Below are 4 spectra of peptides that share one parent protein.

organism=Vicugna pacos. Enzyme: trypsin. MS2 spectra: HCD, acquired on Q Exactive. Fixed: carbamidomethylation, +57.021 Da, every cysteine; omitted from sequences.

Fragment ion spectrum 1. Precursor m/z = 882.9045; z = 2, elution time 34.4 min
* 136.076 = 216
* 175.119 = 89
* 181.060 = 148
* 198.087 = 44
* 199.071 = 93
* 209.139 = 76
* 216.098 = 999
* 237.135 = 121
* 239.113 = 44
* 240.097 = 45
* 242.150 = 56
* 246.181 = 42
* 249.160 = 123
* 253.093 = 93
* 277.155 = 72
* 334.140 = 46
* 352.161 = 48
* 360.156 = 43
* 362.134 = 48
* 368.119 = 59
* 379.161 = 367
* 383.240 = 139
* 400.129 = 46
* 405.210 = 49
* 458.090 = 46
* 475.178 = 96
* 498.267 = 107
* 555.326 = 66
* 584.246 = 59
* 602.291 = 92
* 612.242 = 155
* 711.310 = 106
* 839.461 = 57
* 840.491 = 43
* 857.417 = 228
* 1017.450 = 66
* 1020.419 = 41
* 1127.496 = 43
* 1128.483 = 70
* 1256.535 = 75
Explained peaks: y2 +VK = 246.181; y3 +H = 383.240; y4 +D = 498.267; y7 +PFD = 857.417; y8 +C = 1017.450; b2 +SQ = 216.098; b3 +Y = 379.161; y9-H2O = 1127.496; y9-NH3 = 1128.483; y10-NH3 = 1256.535; b2-H2O = 198.087; b2-NH3 = 199.071; b3-NH3 = 362.134; b5-H2O = 602.291; HV-CO internal = 209.139; HV internal = 237.135; LQ internal = 242.150; YL-CO internal = 249.160; DH internal = 253.093; YL internal = 277.155; DHV internal = 352.161; PFD internal = 360.156; DDH internal = 368.119; QYL internal = 405.210; PFDDH internal = 612.242; PFDDHV internal = 711.310; Y immonium = 136.076
Proposed peptides:
1. SQYLQQCPFDDHVK (99%)

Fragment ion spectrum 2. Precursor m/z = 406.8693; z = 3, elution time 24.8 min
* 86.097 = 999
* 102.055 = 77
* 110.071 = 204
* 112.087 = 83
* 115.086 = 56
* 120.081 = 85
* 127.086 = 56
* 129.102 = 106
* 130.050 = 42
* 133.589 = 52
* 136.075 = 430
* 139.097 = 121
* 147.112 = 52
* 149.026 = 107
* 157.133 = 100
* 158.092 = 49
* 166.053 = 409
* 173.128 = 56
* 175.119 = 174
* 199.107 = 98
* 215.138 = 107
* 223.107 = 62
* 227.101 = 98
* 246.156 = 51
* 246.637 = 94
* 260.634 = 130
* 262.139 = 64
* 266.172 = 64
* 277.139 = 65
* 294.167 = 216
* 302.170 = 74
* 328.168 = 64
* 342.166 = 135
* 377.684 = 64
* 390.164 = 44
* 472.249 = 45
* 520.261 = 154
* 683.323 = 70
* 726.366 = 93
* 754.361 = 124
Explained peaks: y1 +M[+15.9949] = 166.053; b2 +RH = 294.167; b4 +PE = 520.261; b4^2 = 260.634; b5 +Y = 683.323; b5^2 = 342.166; b6 +A = 754.361; b6^2 = 377.684; y2-CH4SO = 215.138; y3-CH4SO = 302.170; b2-NH3 = 277.139; a2 = 266.172; a6 = 726.366; PE-CO internal = 199.107; PE internal = 227.101; PEY internal = 390.164; L/I immonium = 86.097; E immonium = 102.055; H immonium = 110.071; R-NH3 immonium = 112.087; Y immonium = 136.075
Proposed peptides:
1. RHPEYAVSLM[+15.9949] (99%)

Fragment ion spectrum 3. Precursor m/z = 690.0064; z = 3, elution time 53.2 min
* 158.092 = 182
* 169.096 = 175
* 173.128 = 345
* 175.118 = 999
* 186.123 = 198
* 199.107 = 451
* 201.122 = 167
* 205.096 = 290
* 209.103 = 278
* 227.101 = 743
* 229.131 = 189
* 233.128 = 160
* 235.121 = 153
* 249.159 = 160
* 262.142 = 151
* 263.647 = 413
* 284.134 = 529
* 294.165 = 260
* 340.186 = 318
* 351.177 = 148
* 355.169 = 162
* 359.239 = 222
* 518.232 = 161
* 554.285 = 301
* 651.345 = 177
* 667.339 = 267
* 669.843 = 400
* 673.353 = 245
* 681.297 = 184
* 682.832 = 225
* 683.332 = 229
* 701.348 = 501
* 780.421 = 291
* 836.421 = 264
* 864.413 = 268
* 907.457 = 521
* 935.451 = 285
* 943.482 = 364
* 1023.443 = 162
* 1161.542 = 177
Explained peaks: y2 +HQ = 284.134; y3 +A = 355.169; y4 +Y = 518.232; y5 +Y = 681.297; y7 +LL = 907.457; b2 +RH = 294.165; b4 +PY = 554.285; b5 +F = 701.348; b5^2 = 351.177; b6 +Y = 864.413; b7 +A = 935.451; b9 +PE = 1161.542; b5-H2O = 683.332; a5 = 673.353; a6 = 836.421; PEL internal = 340.186
Proposed peptides:
1. RHPYFYAPELLYYAHQ (99%)

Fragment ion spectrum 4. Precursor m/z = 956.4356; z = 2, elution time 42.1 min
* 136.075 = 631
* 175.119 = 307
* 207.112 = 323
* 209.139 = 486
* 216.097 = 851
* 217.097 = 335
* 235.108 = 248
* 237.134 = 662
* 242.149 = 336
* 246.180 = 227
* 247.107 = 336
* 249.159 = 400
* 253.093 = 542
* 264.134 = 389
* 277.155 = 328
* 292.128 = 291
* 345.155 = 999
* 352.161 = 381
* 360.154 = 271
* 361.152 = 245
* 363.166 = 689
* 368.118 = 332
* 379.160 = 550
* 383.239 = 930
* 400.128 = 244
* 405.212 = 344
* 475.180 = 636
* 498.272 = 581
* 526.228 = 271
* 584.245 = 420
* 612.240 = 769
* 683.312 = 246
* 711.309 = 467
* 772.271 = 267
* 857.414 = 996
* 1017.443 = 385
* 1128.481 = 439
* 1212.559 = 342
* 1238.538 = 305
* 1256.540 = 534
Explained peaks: y2 +VK = 246.180; y3 +H = 383.239; y4 +D = 498.272; y7 +PFD = 857.414; y8 +C = 1017.443; b2 +FS = 235.108; b3 +Q = 363.166; b4 +Y = 526.228; y9-NH3 = 1128.481; y10-NH3 = 1256.540; b2-H2O = 217.097; b3-H2O = 345.155; a2 = 207.112; HV-CO internal = 209.139; SQ internal = 216.097; HV internal = 237.134; LQ internal = 242.149; YL-CO internal = 249.159; DH internal = 253.093; QY-CO internal = 264.134; YL internal = 277.155; QY internal = 292.128; DHV internal = 352.161; PFD internal = 360.154; SQY-H2O internal = 361.152; DDH internal = 368.118; SQY internal = 379.160; QYL internal = 405.212; PFDD internal = 475.180; PFDDH internal = 612.240; PFDDHV internal = 711.309; Y immonium = 136.075
Proposed peptides:
1. FSQYLQQCPFDDHVK (99%)

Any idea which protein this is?
Albumin (ALB, A0A6I9IHM8).

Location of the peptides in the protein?
FSQYLQQCPFDDHVK (51-65), SQYLQQCPFDDHVK (52-65), RHPYFYAPELLYYAHQ (168-183), RHPEYAVSLM (360-369).

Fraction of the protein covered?
The covered part amounts to 41 of 607 residues (7%).